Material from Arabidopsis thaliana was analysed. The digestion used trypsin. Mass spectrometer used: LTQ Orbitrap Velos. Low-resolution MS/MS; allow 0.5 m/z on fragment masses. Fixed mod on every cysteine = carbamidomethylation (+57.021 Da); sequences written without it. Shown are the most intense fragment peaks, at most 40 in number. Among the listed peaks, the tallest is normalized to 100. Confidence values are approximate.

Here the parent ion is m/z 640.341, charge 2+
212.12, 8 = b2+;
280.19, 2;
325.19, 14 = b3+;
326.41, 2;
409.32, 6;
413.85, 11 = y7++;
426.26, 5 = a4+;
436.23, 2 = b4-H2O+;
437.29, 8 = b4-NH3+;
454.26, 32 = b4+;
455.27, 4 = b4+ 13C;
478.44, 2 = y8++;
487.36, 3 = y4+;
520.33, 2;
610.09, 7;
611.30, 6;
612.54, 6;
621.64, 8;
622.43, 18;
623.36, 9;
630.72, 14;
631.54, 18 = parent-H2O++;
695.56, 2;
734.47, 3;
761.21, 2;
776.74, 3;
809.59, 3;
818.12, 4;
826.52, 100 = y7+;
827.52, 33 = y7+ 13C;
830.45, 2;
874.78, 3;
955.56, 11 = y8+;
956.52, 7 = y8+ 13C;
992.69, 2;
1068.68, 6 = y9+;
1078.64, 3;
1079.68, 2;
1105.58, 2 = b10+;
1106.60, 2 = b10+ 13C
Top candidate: [Delta:H(2)C(2)]-ANLEPQNQALR 0.80
Observed mass: 1278.667 Da